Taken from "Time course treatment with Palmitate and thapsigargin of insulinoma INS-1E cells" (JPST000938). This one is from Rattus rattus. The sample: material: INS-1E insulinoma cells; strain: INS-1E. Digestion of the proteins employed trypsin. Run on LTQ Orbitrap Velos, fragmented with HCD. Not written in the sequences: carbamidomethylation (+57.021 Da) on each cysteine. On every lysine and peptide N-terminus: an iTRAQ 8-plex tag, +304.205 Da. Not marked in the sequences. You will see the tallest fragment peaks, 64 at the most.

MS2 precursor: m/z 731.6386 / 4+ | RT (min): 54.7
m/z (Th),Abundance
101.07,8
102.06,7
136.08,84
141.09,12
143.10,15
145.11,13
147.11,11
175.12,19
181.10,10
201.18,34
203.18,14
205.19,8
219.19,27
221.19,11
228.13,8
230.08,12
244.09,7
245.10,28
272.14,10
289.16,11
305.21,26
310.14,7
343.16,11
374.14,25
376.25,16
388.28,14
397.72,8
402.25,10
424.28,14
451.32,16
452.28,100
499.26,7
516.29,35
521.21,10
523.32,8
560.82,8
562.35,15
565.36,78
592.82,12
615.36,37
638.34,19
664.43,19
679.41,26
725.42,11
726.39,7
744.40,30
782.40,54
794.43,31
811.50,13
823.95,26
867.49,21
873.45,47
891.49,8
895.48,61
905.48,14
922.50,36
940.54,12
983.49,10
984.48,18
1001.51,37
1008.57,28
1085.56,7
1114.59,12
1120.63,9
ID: FINDQYEKYLQEEVNINR
Confidence: confident, 99%
Modified residues: only the fixed ones | Elemental formula: C117[13C]14H203N33[15N]2O40 | Theoretical neutral mass: 2922.5337 Da | Precursor error: -2.9 ppm | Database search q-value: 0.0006 | Observed mass: 2922.525 Da
Peak labels: 452.28 (b1); 136.08 (imm Y); 565.36 (b2); 873.45 (y7); 1001.51 (y8); 615.36 (y5); 922.50 (b5); 516.29 (y4); 794.43 (b4); 744.40 (y6); 305.21 (whole tag); 823.95 (b8++); 679.41 (b3); 175.12 (y1); 984.48 (y8-NH3); 562.35 (internal EK); 905.48 (b9++); 424.28 (a1); 1114.59 (y9); 230.08 (internal ND); 725.42 (internal YEK); 289.16 (y2); 343.16 (internal IND); 272.14 (y2-NH3); 521.21 (internal NDQY); 402.25 (y3); 983.49 (y8-H2O); 228.13 (internal IN); 101.07 (imm Q); 499.26 (y4-NH3); 1085.56 (b6); 102.06 (imm E); 726.39 (y6-H2O); 244.09 (internal DQ)